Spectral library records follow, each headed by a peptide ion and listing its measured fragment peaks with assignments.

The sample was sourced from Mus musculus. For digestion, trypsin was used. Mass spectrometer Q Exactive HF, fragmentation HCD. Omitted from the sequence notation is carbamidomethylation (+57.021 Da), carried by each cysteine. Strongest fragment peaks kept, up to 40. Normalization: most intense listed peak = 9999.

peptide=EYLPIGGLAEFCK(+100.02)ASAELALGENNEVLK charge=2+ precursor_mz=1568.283
116.071 1454; 129.102 1517 y1-H2O; 147.113 1763 y1; 183.149 9999 int LP-CO; 211.144 3625 int LP; 228.134 1222 int IGG; 260.197 2763 y2; 265.118 4543 a2;
268.165 3659 int PIG; 275.103 1496 b2-H2O; 293.113 7162 b2; 325.187 5273 int PIGG; 342.214 1847; 358.135 1157 int ENN; 359.265 2418 y3; 388.187 1600 b3-H2O;
402.202 1212; 406.197 2085 b3; 410.276 4350; 428.215 1106; 438.272 4458 int PIGGL; 481.313 1904; 488.310 1452 y4; 503.249 1682 b4;
509.309 4148 int PIGGLA; 598.330 1157; 602.352 1830 y5; 638.352 5273; 712.368 1121 b7-H2O; 716.395 3674 y6; 730.379 1557 b7; 785.424 1612;
845.439 1378 y7; 902.458 9355 y8; 1015.543 5014 y9; 1086.578 4648 y10; 1199.663 2263 y11; 1328.705 1628 y12; 1486.780 2368 y14; 1557.810 1759 y15
Probability: 0.99

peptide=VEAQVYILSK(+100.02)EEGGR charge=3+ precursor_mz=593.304
110.071 507; 120.081 578; 129.102 554; 136.076 1684 Y immonium; 149.045 530; 167.055 600; 175.119 395 y1; 184.097 4585;
200.103 697; 201.123 1282 a2; 216.764 1101; 221.084 1099; 229.117 935 b2; 239.095 1869; 245.186 967; 249.159 330;
263.138 335; 281.050 431; 285.009 3650; 286.009 582; 289.161 1014 y3; 299.061 1754; 329.144 384 int EAQ; 344.977 403;
355.069 9999; 373.080 423; 415.034 369; 418.204 880 y4; 418.994 585; 428.215 595 b4; 527.285 473 b5; 547.246 1487 y5;
690.342 321 b6; 713.395 559; 730.420 2837; 762.369 321; 775.350 390 y6; 862.388 1437 y7; 941.502 1158; 975.473 531 y8
Probability: 0.99

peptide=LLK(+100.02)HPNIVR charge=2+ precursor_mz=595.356
110.072 3401 H immonium; 120.081 520; 129.103 1761; 130.087 716; 136.076 677; 147.113 1155; 149.045 484; 167.056 470;
175.119 3078 y1; 184.097 7768; 199.181 2551 a2; 201.123 1067; 216.699 1540; 221.084 621; 227.175 850 b2; 239.096 763;
244.203 632; 246.146 944; 246.181 551; 272.172 2313; 285.009 1780; 286.009 880; 287.006 1595; 299.062 1456;
301.060 602; 338.183 695 int K(+100.02)H-CO; 355.070 2890; 357.068 3828; 357.176 599; 366.177 1202 int K(+100.02)H; 368.217 1640 y6++; 455.287 1972 b3;
482.273 1396 y7++; 507.259 577; 538.814 657 y8++; 564.353 552 a4; 592.347 473 b4; 598.368 9999 y5; 735.427 4489 y6; 963.540 1606 y7
Probability: 0.99